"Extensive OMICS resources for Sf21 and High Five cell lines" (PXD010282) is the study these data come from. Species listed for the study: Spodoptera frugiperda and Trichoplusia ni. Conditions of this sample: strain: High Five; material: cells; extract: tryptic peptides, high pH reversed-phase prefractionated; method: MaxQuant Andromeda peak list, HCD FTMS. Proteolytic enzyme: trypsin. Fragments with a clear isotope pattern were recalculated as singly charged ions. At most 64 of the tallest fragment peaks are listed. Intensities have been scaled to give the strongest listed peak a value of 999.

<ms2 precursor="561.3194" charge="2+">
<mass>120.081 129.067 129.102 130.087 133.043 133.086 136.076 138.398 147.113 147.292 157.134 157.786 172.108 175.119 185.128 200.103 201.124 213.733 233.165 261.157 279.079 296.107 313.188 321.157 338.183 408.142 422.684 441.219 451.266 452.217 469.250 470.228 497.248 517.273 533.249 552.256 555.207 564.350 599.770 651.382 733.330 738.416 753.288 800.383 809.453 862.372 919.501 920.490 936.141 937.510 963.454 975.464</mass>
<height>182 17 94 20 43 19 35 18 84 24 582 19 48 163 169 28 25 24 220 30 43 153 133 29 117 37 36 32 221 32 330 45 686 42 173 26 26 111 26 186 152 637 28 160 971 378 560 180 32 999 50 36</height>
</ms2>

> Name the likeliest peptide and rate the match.
1. AIQASSIIYR | 0.99

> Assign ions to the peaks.
175.12: y1
338.18: y2
451.27: y3
564.35: y4
651.38: y5
738.42: y6
809.45: y7
937.51: y8
185.13: b2
313.19: b3
321.16: y2-NH3
919.50: y8-H2O
920.49: y8-NH3
157.13: a2
172.11: int. QA-CO
200.10: int. QA
201.12: int. SI
136.08: Y immonium

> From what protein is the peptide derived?
Symplekin-like (LOC113503924, A0A7E5WMB0, Trichoplusia ni), residues 108 to 117; number of other genes with the same peptide: 1.